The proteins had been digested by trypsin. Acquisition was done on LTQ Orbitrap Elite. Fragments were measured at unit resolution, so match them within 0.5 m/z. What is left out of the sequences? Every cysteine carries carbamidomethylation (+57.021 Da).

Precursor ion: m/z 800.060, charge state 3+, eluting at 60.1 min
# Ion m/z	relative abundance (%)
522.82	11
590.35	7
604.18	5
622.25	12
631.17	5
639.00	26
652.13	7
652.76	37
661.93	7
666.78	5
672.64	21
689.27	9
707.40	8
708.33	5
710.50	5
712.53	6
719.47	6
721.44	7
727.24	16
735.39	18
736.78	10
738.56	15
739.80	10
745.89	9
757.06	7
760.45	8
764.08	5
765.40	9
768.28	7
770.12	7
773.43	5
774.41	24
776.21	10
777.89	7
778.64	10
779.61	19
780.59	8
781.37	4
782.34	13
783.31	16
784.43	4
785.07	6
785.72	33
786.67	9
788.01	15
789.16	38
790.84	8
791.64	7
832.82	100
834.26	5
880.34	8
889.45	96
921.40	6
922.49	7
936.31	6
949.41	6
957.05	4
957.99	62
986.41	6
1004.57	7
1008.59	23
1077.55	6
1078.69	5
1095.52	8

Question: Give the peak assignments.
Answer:
y7 721.44
y9 +AE 921.40
y12(2+) +LLR 652.76
y14(2+) +GD 738.56
y15(2+) +T 789.16
y16(2+) +S 832.82
y18(3+) +HL 639.00
y19(3+) +T 672.64
y21(3+) +GY 745.89
b6 735.39
b10 1095.52
b19(2+) 1004.57
y6 or b5 622.25

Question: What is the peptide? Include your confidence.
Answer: YGYTHLSTGDLLRAEVSSGSER - firm

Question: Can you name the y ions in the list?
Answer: y7, y9, y12, y14, y15, y16, y18, y19 and y21.

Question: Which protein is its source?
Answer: Adenylate kinase isoenzyme 1 (Ak1, Q9R0Y5), residues 32 to 53.